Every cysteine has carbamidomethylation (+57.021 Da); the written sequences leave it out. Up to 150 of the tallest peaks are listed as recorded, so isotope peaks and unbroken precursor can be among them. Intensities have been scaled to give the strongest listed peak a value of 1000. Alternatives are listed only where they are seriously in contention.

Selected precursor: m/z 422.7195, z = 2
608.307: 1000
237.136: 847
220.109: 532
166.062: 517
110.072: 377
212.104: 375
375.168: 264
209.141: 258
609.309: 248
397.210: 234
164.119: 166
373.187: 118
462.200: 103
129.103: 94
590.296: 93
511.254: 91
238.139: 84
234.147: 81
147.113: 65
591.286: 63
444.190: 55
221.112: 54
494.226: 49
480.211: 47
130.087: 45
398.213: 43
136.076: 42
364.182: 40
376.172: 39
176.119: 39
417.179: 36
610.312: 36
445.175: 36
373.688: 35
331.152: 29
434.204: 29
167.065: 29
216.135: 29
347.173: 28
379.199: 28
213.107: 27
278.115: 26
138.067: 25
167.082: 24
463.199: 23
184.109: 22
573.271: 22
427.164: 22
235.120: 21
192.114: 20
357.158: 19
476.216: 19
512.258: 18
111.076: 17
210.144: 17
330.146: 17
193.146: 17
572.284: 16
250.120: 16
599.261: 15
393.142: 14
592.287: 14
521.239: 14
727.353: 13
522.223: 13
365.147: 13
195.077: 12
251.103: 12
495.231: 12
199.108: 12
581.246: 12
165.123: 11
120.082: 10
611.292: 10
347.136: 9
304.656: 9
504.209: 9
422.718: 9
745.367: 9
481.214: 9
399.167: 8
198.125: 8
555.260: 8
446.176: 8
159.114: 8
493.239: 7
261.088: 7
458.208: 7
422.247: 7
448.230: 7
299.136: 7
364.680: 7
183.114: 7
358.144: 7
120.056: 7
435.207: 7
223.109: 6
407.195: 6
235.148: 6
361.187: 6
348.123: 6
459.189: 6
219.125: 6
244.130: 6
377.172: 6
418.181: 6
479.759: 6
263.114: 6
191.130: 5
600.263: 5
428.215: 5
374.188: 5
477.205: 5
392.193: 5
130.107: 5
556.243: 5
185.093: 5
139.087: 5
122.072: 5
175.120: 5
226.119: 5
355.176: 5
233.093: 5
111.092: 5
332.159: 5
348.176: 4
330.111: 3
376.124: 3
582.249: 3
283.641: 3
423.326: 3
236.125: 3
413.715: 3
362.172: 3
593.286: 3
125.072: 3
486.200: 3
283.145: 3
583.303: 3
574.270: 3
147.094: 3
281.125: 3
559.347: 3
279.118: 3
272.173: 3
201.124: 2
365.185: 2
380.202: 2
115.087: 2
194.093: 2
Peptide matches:
  VHPNYSK (near certain)
Modifications: none | Formula: C38H57N11O11 | Theoretical neutral mass: 843.4239 Da | Intensity explained: 70% | Bond coverage: 6 of 6 | Protein's organism: Homo sapiens | Measured neutral mass: 843.424 Da
Peak labels: {"147.113": "y1", "234.147": "y2", "397.210": "y3", "511.254": "y4", "608.307": "y5", "304.656": "y5++", "745.367": "y6", "373.187": "y6++", "237.136": "b2", "448.230": "b4", "611.292": "b5", "129.103": "y1-H2O", "130.087": "y1-NH3", "216.135": "y2-H2O", "379.199": "y3-H2O", "493.239": "y4-H2O", "494.226": "y4-NH3", "590.296": "y5-H2O", "591.286": "y5-NH3", "727.353": "y6-H2O", "364.182": "y6-H2O++", "219.125": "b2-H2O", "209.141": "a2", "583.303": "a5", "413.715": "p-H2O++", "184.109": "internal PN-CO", "212.104": "internal PN", "223.109": "internal YS-CO", "233.093": "internal YS-H2O", "235.120": "internal HP", "250.120": "internal NY-CO", "251.103": "internal YS", "278.115": "internal NY", "347.136": "internal NYS-H2O", "365.147": "internal NYS", "375.168": "internal PNY", "462.200": "internal PNYS", "110.072": "immonium H", "136.076": "immonium Y", "111.076": "immonium H isotope", "130.107": "y1-H2O isotope", "210.144": "a2 isotope", "213.107": "internal PN isotope", "235.148": "y2 isotope", "236.125": "internal HP isotope", "238.139": "b2 isotope", "279.118": "internal NY isotope", "364.680": "y6-H2O++ isotope", "365.185": "y6-H2O++ 2nd isotope", "373.688": "y6++ isotope", "374.188": "y6++ 2nd isotope", "376.172": "internal PNY isotope", "377.172": "internal PNY 2nd isotope", "380.202": "y3-H2O isotope", "398.213": "y3 isotope", "495.231": "y4-NH3 isotope", "512.258": "y4 isotope", "592.287": "y5-NH3 isotope", "593.286": "y5-NH3 2nd isotope", "609.309": "y5 isotope", "610.312": "y5 2nd isotope"}

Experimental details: Source organism: Homo sapiens. These are HCD spectra.